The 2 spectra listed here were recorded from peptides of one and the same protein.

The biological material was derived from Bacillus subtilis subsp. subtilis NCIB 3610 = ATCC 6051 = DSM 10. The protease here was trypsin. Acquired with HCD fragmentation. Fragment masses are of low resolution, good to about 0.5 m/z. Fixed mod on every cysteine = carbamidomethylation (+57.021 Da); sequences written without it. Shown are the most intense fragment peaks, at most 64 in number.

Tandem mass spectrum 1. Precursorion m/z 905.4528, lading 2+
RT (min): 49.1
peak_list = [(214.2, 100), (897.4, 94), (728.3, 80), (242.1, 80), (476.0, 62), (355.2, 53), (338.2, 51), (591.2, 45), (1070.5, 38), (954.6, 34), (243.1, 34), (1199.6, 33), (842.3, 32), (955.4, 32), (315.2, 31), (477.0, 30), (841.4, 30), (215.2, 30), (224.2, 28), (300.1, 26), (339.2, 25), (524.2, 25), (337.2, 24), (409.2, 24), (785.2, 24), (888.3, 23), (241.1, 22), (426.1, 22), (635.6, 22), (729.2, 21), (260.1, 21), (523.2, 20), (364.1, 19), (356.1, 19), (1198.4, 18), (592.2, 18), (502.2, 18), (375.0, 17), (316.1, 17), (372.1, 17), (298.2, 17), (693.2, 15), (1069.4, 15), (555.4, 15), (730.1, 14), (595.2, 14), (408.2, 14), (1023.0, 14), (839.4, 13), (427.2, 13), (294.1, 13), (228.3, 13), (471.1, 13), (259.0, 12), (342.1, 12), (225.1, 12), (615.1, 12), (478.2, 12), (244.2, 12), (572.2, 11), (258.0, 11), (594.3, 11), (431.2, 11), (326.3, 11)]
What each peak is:
* 375.0 = y3
* 476.0 = y4
* 591.2 = y5
* 728.3 = y6
* 841.4 = y7
* 954.6 = y8
* 1069.4 = y9
* 1198.4 = y10
* 242.1 = b2
* 355.2 = b3
* 426.1 = b4
* 337.2 = b3-H2O
* 338.2 = b3-NH3
* 408.2 = b4-H2O
* 409.2 = b4-NH3
* 523.2 = b5-H2O
* 524.2 = b5-NH3
* 594.3 = b6-H2O
* 595.2 = b6-NH3
* 839.4 = b8-NH3
* 214.2 = a2
* 897.4 = parent-NH3 2+
* 356.1 = b3 M+1
* 592.2 = y5 M+1
* 729.2 = y6 M+1
Best candidate: QLLADAEDLLHDTAER [confident, 99%]

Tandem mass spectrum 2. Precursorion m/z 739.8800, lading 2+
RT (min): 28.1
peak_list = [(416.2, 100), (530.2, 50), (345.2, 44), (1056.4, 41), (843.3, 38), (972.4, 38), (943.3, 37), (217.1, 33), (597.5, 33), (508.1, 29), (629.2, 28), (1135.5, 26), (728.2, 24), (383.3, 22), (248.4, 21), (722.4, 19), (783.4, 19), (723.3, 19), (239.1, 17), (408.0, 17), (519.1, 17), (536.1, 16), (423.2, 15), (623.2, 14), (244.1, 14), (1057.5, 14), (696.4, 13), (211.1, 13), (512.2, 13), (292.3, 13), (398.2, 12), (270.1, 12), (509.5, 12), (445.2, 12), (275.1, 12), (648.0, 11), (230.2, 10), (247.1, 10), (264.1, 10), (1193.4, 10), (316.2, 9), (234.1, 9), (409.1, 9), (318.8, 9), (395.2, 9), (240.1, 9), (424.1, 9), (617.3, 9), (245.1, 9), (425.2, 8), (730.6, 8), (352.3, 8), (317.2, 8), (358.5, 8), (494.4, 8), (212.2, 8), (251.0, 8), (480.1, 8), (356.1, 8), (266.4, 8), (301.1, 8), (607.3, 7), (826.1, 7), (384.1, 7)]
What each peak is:
* 383.3 = y3
* 512.2 = y4
* 943.3 = y8
* 1056.4 = y9
* 1193.4 = y10
* 597.5 = y10 2+
* 648.0 = y11 2+
* 423.2 = b4
* 536.1 = b5
* 607.3 = y5-H2O
* 395.2 = a4
* 696.4 = y6 or b6
* 783.4 = y7 or b7
* 384.1 = y3 M+1
* 1057.5 = y9 M+1
Best candidate: ALTHLCSALEHAR [confident, 99%]

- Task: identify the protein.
  Response regulator aspartate phosphatase J (rapJ, O34327).

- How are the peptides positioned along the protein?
  ALTHLCSALEHAR (199-211), QLLADAEDLLHDTAER (328-343).

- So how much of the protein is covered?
  They cover 29 of 373 residues (8%).